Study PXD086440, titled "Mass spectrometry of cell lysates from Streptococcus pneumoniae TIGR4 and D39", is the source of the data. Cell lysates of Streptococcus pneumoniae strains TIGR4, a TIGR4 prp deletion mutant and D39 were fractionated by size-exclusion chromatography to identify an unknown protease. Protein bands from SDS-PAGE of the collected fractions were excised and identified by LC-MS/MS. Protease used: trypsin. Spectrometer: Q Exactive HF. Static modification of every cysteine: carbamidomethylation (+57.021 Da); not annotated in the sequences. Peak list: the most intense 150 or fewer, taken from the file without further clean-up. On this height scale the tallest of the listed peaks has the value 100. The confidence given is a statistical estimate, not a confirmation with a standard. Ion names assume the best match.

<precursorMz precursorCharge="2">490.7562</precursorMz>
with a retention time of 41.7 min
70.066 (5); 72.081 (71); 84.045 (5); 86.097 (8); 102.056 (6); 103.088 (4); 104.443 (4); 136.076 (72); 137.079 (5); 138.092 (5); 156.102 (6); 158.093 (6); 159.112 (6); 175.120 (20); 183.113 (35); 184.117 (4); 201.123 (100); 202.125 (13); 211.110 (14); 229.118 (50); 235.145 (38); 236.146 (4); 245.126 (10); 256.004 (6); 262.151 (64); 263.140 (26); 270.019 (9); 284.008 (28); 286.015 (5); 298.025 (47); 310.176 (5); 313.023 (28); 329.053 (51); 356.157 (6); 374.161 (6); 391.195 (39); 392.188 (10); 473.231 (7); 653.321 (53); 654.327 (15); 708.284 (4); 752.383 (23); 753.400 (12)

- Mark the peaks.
  175.120,y1 +R
262.151,y2 +S
391.195,y3 +E
653.321,y5 +YV
752.383,y6 +V
229.118,b2 +EV
158.093,y1-NH3
245.126,y2-NH3
374.161,y3-NH3
211.110,b2-H2O
310.176,b3-H2O
473.231,b4-H2O
102.056,a1
201.123,a2
235.145,int(VY-CO)
263.140,int(VY)
72.081,immonium V
84.045,immonium E-H2O
136.076,immonium Y
137.079,immonium Y iso1
202.125,a2 iso1
236.146,int(VY-CO) iso1
654.327,y5 iso1

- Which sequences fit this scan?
  EVVYVESR
Estimated confidence: secure

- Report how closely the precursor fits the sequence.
  Error in ppm: +0.4 (calculated m/z 490.7560).